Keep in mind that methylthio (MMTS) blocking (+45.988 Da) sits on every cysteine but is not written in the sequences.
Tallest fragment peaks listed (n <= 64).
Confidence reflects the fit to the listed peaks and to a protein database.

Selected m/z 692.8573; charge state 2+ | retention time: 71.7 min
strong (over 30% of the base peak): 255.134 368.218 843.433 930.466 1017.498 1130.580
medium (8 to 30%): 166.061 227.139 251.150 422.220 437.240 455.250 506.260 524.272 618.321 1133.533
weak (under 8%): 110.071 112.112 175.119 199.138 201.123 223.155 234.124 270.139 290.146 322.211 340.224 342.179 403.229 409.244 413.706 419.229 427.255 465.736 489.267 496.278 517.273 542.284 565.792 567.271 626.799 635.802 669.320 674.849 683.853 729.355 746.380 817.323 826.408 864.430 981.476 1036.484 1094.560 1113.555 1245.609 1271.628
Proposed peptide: [+26.0157]-LDLSSPQTNLDR
Match probability: 85%
Theoretical neutral mass: 1383.6994 Da | Backbone bonds with an ion: 11 of 11 | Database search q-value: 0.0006 | Precursor neutral mass: 1383.700 Da
Interpreted peaks: 112.112 (a1) | 175.119 (y1) | 201.123 (int LS) | 227.139 (a2) | 255.134 (b2) | 290.146 (y2) | 340.224 (a3) | 368.218 (b3) | 403.229 (y3) | 413.706 (y7-NH3^2) | 422.220 (y7^2) | 427.255 (a4) | 437.240 (b4-H2O) | 455.250 (b4) | 465.736 (y8^2) | 517.273 (y4) | 524.272 (b5-H2O) | 542.284 (b5) | 565.792 (y10^2) | 618.321 (y5) | 669.320 (int PQTNLD) | 683.853 (prec-H2O^2) | 729.355 (y6-NH3) | 746.380 (y6) | 826.408 (y7-NH3) | 843.433 (y7) | 930.466 (y8) | 1017.498 (y9) | 1113.555 (y10-NH3) | 1130.580 (y10) | 1245.609 (y11)

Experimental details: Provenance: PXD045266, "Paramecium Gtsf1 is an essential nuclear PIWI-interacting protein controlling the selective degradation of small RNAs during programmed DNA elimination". The origin of the sample is Paramecium triaurelia. Sample conditions: strain: 51; material: whole cells; time: about 1.5 h before onset of autogamy; extract: anti-FLAG immunoprecipitation. The enzyme used for digestion was trypsin. Run on LTQ Orbitrap Elite.